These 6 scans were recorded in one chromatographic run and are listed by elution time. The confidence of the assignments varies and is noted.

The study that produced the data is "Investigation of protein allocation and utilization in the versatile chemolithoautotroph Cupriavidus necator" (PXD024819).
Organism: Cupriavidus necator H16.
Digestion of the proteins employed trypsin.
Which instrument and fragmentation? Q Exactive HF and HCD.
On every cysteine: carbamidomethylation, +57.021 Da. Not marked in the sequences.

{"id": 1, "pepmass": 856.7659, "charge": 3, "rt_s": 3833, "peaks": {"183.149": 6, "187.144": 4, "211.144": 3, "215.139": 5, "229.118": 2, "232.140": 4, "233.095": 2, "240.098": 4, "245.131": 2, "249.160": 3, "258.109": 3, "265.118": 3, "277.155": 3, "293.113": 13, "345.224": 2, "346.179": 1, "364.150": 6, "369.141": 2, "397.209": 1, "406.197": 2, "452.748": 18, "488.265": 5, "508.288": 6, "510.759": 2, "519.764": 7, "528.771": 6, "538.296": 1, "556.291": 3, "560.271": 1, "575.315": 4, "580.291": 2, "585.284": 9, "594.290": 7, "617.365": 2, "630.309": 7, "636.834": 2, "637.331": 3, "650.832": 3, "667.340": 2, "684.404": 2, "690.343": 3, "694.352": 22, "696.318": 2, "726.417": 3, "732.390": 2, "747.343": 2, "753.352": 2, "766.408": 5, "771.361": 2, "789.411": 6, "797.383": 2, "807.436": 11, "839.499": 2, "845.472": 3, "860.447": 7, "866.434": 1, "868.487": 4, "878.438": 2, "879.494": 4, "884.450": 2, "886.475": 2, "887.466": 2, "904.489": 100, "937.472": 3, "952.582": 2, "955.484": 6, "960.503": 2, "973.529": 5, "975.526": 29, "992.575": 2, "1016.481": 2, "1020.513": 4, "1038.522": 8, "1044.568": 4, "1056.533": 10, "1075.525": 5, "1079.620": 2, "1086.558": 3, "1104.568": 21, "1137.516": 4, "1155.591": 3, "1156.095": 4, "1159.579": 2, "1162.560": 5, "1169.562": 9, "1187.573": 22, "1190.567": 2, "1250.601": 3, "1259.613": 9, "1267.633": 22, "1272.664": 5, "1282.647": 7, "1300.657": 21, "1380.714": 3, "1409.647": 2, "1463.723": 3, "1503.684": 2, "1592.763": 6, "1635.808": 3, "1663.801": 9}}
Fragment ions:
- internal PL-CO, 183.149
- internal PL, 211.144
- internal ID, 229.118
- y2, 232.140
- internal TM, 233.095
- b2-H2O, 240.098
- internal MI, 245.131
- internal IY-CO, 249.160
- b2, 258.109
- internal YE-CO, 265.118
- internal IY, 277.155
- internal YE, 293.113
- y3, 345.224
- internal TMI, 346.179
- internal YEA, 364.150
- b3-H2O, 369.141
- internal PLGE, 397.209
- internal IYE, 406.197
- y8²⁺, 452.748
- y9²⁺, 488.265
- y4, 508.288
- b9-H2O²⁺, 519.764
- b9²⁺, 528.771
- internal PLGEY, 560.271
- b10-H2O²⁺, 585.284
- b10²⁺, 594.290
- y5, 637.331
- b11²⁺, 650.832
- y6, 694.352
- b6-H2O, 753.352
- b6, 771.361
- y7, 807.436
- b7-H2O, 866.434
- b7, 884.450
- y8-H2O, 886.475
- y8-NH3, 887.466
- y8, 904.489
- b16²⁺, 937.472
- b8, 955.484
- y9, 975.526
- b9-H2O, 1038.522
- b9, 1056.533
- y10-H2O, 1086.558
- y10, 1104.568
- y20²⁺, 1155.591
- y20²⁺ iso1, 1156.095
- b20-H2O²⁺, 1159.579
- b10-H2O, 1169.562
- b10, 1187.573
- y11-NH3, 1250.601
- y11, 1267.633
- a11, 1272.664
- b11-H2O, 1282.647
- b11, 1300.657
- y12, 1380.714
- b12, 1463.723
- b13, 1592.763
- a14, 1635.808
- b14, 1663.801
First choice: EQEIDRIATMIYEAPLGEYIGR at M+1
Conf.: very strong, 99%
Calculated mass: 2566.2737 Da; Backbone bonds with an ion: 16 of 21; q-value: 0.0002

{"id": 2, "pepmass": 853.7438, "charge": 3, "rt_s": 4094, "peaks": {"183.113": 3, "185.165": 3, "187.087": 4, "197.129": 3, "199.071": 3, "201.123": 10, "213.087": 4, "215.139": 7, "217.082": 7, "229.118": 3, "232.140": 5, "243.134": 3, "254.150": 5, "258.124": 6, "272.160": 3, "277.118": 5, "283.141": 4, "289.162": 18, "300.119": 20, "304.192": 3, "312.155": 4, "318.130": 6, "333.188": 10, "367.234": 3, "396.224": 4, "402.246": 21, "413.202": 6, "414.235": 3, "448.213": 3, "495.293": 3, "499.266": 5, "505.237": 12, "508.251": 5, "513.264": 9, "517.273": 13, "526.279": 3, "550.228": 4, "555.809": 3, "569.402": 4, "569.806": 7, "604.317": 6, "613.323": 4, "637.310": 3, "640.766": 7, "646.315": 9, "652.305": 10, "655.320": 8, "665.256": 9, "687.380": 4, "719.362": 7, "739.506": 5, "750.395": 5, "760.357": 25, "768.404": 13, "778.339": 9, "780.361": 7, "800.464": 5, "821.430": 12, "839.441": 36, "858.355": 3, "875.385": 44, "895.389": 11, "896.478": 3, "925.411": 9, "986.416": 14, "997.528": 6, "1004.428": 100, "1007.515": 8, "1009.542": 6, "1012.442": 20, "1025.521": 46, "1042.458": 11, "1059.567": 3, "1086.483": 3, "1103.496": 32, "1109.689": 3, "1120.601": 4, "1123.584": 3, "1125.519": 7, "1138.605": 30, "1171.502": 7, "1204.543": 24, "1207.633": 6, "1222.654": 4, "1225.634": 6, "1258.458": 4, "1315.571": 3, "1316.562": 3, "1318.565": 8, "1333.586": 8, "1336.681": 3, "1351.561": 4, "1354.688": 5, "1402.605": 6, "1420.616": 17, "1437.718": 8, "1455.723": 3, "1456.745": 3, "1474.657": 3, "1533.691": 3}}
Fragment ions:
- internal LS-H2O, 183.113
- internal SE-H2O, 199.071
- internal LS, 201.123
- a2, 215.139
- internal SE, 217.082
- internal VE, 229.118
- y2, 232.140
- b2, 243.134
- internal AW, 258.124
- y3, 289.162
- internal SET-H2O, 300.119
- internal SET, 318.130
- y4, 402.246
- y5-H2O, 499.266
- b5, 508.251
- b9²⁺, 513.264
- y5, 517.273
- b10²⁺, 569.806
- b11-H2O²⁺, 604.317
- b11²⁺, 613.323
- b6-H2O, 637.310
- y6, 646.315
- b6, 655.320
- b13-H2O²⁺, 719.362
- b7-H2O, 750.395
- y7, 760.357
- b7, 768.404
- b8-H2O, 821.430
- b8, 839.441
- y8-NH3, 858.355
- y8, 875.385
- y9-H2O, 986.416
- a9, 997.528
- y9, 1004.428
- b9-H2O, 1007.515
- b9, 1025.521
- y10, 1103.496
- b10-H2O, 1120.601
- b10, 1138.605
- y11, 1204.543
- b11-H2O, 1207.633
- b11, 1225.634
- y12-H2O, 1315.571
- y12-NH3, 1316.562
- y12, 1333.586
- b12, 1354.688
- y13-H2O, 1402.605
- y13, 1420.616
- b13-H2O, 1437.718
- b13, 1455.723
- y14, 1533.691
First choice: ELAGHFLAWLSETVEDNEDLGGR at M+1
Conf.: very strong, 99%
Calculated mass: 2557.2085 Da; Backbone bonds with an ion: 18 of 22; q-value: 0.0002

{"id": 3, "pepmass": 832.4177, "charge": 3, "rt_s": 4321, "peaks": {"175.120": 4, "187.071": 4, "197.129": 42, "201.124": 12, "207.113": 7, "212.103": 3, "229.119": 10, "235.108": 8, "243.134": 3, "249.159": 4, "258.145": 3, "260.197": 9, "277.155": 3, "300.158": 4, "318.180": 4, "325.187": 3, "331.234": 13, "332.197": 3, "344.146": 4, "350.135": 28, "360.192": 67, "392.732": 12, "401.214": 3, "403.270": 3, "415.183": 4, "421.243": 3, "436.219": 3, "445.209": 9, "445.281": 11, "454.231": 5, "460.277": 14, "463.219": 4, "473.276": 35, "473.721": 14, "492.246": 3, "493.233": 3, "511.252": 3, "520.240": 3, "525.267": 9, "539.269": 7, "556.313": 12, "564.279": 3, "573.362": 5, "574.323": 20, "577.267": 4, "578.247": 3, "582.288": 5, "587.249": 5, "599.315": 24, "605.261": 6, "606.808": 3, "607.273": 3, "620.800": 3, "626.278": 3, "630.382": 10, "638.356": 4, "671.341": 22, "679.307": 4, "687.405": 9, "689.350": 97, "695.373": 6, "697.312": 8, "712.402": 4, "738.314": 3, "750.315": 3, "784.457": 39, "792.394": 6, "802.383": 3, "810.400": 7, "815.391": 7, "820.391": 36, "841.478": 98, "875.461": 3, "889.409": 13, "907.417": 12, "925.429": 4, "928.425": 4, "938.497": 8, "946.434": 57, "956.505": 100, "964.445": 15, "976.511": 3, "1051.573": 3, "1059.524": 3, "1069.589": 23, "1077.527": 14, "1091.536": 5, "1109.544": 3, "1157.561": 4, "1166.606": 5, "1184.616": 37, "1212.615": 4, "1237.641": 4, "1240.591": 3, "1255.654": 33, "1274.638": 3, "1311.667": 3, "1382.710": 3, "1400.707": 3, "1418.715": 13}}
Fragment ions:
- internal AD, 187.071
- b2, 197.129
- internal DI-CO, 201.124
- internal YA-CO, 207.113
- internal GPG, 212.103
- internal DI, 229.119
- internal YA, 235.108
- internal LE, 243.134
- internal YI-CO, 249.159
- internal SGL, 258.145
- y2, 260.197
- internal YI, 277.155
- internal ADI, 300.158
- internal PGGL, 325.187
- y3, 331.234
- a3, 332.197
- internal DID, 344.146
- internal YAD, 350.135
- b3, 360.192
- y8²⁺, 392.732
- internal ADID, 415.183
- y9²⁺, 421.243
- a4, 445.281
- internal PGGLE, 454.231
- y4, 460.277
- internal LYAD, 463.219
- b4, 473.276
- internal YITD, 493.233
- internal PGGLEA, 525.267
- b5-H2O, 556.313
- y5, 573.362
- b5, 574.323
- y6, 630.382
- b6-H2O, 671.341
- y7, 687.405
- b6, 689.350
- y8, 784.457
- a7, 792.394
- b7-H2O, 802.383
- b7, 820.391
- y9, 841.478
- b8-H2O, 889.409
- b8, 907.417
- y10-H2O, 938.497
- b9-H2O, 946.434
- y10, 956.505
- b9, 964.445
- y11-H2O, 1051.573
- b10-H2O, 1059.524
- y11, 1069.589
- b10, 1077.527
- y12-H2O, 1166.606
- y12, 1184.616
- y13-H2O, 1237.641
- b11, 1240.591
- y13, 1255.654
- y14-H2O, 1400.707
- y14, 1418.715
First choice: [Delta:H(2)C(2)]-IGYITDMSGLYADIDGPGGLEAIK
Conf.: strong, 90%
Calculated mass: 2494.2301 Da; Backbone bonds with an ion: 21 of 23; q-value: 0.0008

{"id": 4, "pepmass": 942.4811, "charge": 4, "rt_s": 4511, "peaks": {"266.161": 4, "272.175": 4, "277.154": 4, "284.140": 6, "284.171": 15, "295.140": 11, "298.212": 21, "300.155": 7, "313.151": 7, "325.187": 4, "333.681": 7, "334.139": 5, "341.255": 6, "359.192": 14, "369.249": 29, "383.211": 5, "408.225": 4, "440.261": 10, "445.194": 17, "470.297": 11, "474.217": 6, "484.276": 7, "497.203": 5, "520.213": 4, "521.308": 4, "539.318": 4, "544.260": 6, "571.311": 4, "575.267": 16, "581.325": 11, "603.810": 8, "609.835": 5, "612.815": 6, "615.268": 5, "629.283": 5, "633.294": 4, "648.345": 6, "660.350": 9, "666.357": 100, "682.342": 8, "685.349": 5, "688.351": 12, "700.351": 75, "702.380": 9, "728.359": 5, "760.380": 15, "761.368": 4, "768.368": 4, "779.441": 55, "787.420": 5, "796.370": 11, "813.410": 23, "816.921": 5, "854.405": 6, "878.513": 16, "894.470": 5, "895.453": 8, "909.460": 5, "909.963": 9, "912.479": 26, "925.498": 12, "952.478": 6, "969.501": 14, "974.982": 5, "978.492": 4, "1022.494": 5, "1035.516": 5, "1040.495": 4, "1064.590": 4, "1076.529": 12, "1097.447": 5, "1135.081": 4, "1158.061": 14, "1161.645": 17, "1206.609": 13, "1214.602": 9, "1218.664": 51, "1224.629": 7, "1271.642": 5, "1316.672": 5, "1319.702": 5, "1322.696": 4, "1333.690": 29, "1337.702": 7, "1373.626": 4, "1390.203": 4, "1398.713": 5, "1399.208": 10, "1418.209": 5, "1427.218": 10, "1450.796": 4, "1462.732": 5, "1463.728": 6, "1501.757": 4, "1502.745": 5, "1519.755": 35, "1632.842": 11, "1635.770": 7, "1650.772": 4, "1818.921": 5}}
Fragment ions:
- y2-H2O, 266.161
- internal LY, 277.154
- internal PW, 284.140
- y2, 284.171
- b3, 298.212
- internal LAD, 300.155
- internal GPGT, 313.151
- y6²⁺, 333.681
- internal GFE, 334.139
- a4, 341.255
- b4, 369.249
- internal PWV, 383.211
- y4, 440.261
- b5, 484.276
- internal YGFE, 497.203
- b6, 571.311
- y10²⁺, 581.325
- y11²⁺, 609.835
- y6-H2O, 648.345
- y6, 666.357
- b7, 685.349
- y14²⁺, 760.380
- y7, 779.441
- b8, 813.410
- y15²⁺, 816.921
- y8, 878.513
- b9-H2O, 894.470
- b9-NH3, 895.453
- y16²⁺, 909.963
- b9, 912.479
- b10-NH3, 952.478
- b10, 969.501
- y9, 1064.590
- y19²⁺, 1076.529
- y20²⁺, 1158.061
- y10, 1161.645
- b13-H2O, 1206.609
- y21²⁺, 1214.602
- y11, 1218.664
- b13, 1224.629
- y12-NH3, 1316.672
- b14-H2O, 1319.702
- y12, 1333.690
- b14, 1337.702
- y25-NH3²⁺, 1390.203
- y25²⁺, 1398.713
- y25²⁺ iso1, 1399.208
- y26-H2O²⁺, 1418.209
- y26²⁺, 1427.218
- b15, 1450.796
- y13, 1462.732
- y13 iso1, 1463.728
- y14-H2O, 1501.757
- y14, 1519.755
- y15, 1632.842
- y16, 1818.921
First choice: ALLADSNQVGPGTLLYGFEWLGEN[Deamidated]GPWVLPEGVHK at M+2
Conf.: strong, 90%
Calculated mass: 3763.8886 Da; Backbone bonds with an ion: 25 of 34

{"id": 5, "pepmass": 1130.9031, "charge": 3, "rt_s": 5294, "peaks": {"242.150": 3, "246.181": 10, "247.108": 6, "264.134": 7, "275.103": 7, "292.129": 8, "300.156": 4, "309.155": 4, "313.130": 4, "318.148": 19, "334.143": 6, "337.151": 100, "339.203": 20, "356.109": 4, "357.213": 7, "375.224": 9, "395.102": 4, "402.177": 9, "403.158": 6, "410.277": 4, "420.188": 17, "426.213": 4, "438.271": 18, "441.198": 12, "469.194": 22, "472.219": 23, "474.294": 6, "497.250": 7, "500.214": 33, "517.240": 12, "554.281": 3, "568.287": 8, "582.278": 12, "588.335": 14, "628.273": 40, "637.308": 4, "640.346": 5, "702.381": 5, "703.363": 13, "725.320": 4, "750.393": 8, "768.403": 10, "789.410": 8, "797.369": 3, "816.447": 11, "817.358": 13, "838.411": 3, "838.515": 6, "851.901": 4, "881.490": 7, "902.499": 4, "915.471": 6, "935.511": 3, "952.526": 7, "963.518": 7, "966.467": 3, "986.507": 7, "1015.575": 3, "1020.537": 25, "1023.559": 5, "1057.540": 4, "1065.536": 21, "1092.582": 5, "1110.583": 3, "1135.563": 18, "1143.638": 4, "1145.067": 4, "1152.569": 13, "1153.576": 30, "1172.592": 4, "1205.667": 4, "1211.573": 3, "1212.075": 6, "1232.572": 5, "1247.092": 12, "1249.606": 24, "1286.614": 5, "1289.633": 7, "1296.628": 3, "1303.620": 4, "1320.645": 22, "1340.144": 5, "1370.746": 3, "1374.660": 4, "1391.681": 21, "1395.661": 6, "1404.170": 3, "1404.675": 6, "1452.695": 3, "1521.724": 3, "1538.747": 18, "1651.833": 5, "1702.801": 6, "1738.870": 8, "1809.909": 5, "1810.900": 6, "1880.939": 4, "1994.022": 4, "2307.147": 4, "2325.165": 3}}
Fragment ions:
- internal LQ, 242.150
- y2, 246.181
- internal QY-CO, 264.134
- internal QY, 292.129
- b3-H2O, 337.151
- internal QPL, 339.203
- y3-H2O, 357.213
- y3, 375.224
- internal QYQ, 420.188
- internal PLQV, 438.271
- y4, 474.294
- b4-H2O, 500.214
- internal PQYQ, 517.240
- y10²⁺, 568.287
- y5, 588.335
- b5-H2O, 628.273
- y6, 703.363
- b6-H2O, 725.320
- y7, 816.447
- b7-H2O, 838.411
- y8, 963.518
- b8-H2O, 966.467
- y9, 1020.537
- b9-H2O, 1065.536
- y10, 1135.563
- y11-NH3, 1232.572
- y11, 1249.606
- y12-NH3, 1303.620
- y12, 1320.645
- y13-NH3, 1374.660
- y13, 1391.681
- y14-NH3, 1521.724
- y14, 1538.747
- y15, 1651.833
- y16, 1738.870
- y17, 1809.909
- y17 iso1, 1810.900
- y18, 1880.939
- y19, 1994.022
First choice: Q[Deamidated]PQYQPLQVWQLAASLFAANN[Deamidated]GFLDNVEVK
Conf.: moderate, 75%
Also possible: QPQYQPLQ[Deamidated]VWQLAASLFAANN[Deamidated]GFLDNVEVK (very weak, 10%); QPQYQPLQVWQ[Deamidated]LAASLFAANN[Deamidated]GFLDNVEVK (very weak, 5%)

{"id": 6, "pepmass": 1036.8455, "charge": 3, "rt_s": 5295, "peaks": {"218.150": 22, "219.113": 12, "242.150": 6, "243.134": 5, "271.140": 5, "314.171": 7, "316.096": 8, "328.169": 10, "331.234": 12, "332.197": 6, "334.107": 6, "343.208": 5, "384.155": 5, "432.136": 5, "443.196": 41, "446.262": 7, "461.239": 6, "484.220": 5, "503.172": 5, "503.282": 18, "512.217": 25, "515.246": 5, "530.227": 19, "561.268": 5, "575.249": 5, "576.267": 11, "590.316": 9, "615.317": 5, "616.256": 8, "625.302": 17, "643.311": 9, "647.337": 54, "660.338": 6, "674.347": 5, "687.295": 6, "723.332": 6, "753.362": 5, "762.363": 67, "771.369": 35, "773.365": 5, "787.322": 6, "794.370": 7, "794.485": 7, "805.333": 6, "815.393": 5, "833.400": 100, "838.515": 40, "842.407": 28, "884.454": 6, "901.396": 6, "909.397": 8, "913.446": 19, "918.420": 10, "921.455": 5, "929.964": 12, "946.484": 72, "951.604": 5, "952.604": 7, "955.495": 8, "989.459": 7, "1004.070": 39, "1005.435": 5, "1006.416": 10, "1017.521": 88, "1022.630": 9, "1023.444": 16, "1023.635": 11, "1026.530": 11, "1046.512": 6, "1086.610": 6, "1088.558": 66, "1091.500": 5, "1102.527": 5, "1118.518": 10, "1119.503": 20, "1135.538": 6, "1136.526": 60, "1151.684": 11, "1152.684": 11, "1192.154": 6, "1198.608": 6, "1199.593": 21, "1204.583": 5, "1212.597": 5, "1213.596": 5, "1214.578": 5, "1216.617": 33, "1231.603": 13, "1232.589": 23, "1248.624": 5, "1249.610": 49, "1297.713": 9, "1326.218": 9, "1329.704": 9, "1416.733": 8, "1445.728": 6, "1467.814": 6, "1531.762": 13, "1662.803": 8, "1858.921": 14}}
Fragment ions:
- y2, 218.150
- b2, 219.113
- internal LQ, 242.150
- internal IE, 243.134
- internal QAA, 271.140
- internal AIE, 314.171
- internal MDS-H2O, 316.096
- internal PVM, 328.169
- y3, 331.234
- b3, 332.197
- internal MDS, 334.107
- internal PVMD, 443.196
- y4, 446.262
- b4, 461.239
- y5, 503.282
- internal PVMDS, 530.227
- b5, 576.267
- y6, 590.316
- internal PVMDSL, 643.311
- y7, 647.337
- b6, 723.332
- y8, 762.363
- b7, 794.370
- y9-H2O, 815.393
- y9, 833.400
- b8, 909.397
- y19-NH3²⁺, 921.455
- y19²⁺, 929.964
- y10, 946.484
- b9-H2O, 1005.435
- b9-NH3, 1006.416
- y11, 1017.521
- b9, 1023.444
- y12, 1088.558
- b10-H2O, 1118.518
- b10-NH3, 1119.503
- b10, 1136.526
- y13-H2O, 1198.608
- y13-NH3, 1199.593
- y13, 1216.617
- b11-H2O, 1231.603
- b11-NH3, 1232.589
- b11, 1249.610
- y14, 1329.704
- y15, 1416.733
- b13, 1445.728
- y16, 1531.762
- y17, 1662.803
- y19, 1858.921
First choice: FAIEN[Deamidated]FADNLLPVMDSLQAALADGSGDIAK at M+1
Conf.: strong, 90%
Calculated mass: 3106.5169 Da; Backbone bonds with an ion: 26 of 29